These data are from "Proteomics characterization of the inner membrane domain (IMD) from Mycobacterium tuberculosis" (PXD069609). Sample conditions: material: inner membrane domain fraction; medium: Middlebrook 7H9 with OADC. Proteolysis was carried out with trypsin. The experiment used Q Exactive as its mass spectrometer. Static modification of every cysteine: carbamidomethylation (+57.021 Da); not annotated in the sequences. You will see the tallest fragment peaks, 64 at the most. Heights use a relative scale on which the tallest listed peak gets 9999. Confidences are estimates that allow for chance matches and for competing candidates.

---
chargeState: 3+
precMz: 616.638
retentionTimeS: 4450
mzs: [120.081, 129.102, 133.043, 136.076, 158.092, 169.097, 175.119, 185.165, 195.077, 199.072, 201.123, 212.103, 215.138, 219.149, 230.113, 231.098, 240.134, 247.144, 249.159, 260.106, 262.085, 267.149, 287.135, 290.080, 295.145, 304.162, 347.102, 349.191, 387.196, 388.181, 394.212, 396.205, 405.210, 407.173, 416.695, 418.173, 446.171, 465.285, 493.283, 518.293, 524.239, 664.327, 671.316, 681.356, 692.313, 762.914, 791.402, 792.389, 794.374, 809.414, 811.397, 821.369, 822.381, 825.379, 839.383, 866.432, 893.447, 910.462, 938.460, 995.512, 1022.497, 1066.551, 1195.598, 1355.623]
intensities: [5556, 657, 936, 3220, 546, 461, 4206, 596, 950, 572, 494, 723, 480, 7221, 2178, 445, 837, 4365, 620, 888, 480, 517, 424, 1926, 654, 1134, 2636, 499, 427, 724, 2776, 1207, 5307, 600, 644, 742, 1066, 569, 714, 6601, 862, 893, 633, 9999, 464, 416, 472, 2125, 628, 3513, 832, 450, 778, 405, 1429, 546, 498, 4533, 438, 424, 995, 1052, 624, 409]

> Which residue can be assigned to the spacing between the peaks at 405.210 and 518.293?
Here the gap is 113.083, a match for leucine or isoleucine (L/I) with its residue mass of 113.084.

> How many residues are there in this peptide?
It contains 15 residues.

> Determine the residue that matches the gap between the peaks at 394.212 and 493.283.
Delta = 99.071; match: valine (V) (residue mass 99.068).

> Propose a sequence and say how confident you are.
VFFVCEGVTQYLTER
ID confidence: secure

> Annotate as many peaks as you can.
175.119 is y1 | 304.162 is y2 | 405.210 is y3 | 518.293 is y4 | 681.356 is y5 | 809.414 is y6 | 910.462 is y7 | 1066.551 is y9 | 1195.598 is y10 | 1355.623 is y11 | 247.144 is b2 | 394.212 is b3 | 493.283 is b4 | 839.383 is b7 | 158.092 is y1-NH3 | 287.135 is y2-NH3 | 387.196 is y3-H2O | 388.181 is y3-NH3 | 664.327 is y5-NH3 | 791.402 is y6-H2O | 792.389 is y6-NH3 | 396.205 is y6-H2O(2+) | 821.369 is b7-H2O | 219.149 is a2 | 465.285 is a4 | 201.123 is int. VT | 212.103 is int. TQ-H2O | 215.138 is int. LT | 230.113 is int. TQ | 231.098 is int. TE | 260.106 is int. VC | 262.085 is int. CE-CO | 267.149 is int. FF-CO | 290.080 is int. CE | 295.145 is int. FF | 347.102 is int. CEG | 407.173 is int. FVC | 446.171 is int. VCEG | 120.081 is immonium F | 133.043 is immonium C(cam) | 136.076 is immonium Y

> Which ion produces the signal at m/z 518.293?
The peak at m/z 518.293 is y4: the last 4 residues (LTER), charge 1+.

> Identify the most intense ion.
m/z 681.356: y5, the last 5 residues (YLTER), charge 1+.